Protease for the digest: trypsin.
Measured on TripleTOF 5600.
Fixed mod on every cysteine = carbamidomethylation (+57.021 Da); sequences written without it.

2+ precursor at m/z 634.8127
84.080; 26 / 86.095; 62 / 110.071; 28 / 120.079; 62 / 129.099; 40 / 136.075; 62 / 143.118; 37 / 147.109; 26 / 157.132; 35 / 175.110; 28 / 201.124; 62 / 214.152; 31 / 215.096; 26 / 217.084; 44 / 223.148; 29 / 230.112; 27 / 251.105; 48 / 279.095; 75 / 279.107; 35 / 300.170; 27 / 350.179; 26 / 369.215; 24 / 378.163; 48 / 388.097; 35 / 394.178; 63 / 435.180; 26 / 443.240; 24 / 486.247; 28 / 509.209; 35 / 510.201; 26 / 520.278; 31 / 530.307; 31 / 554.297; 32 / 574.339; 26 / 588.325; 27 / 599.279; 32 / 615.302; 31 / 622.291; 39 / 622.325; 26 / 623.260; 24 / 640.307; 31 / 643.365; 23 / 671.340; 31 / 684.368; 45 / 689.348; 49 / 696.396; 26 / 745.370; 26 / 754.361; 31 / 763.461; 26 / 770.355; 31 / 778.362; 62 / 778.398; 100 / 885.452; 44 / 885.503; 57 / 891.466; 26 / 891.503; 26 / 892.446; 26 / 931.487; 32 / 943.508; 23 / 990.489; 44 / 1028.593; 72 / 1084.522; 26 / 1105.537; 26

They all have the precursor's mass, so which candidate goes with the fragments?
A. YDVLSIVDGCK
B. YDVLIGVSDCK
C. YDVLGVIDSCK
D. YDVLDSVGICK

Final answer: C, YDVLGVIDSCK.

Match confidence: 99%
Peak labels: 394.178: y3+, 509.209: y4+, 622.291: y5+, 778.362: y7+, 891.466: y8+, 1105.537: y10+, 279.095: b2+, 378.163: b3+, 251.105: a2+, 84.080: K-NH3 immonium, 86.095: L/I immonium, 136.075: Y immonium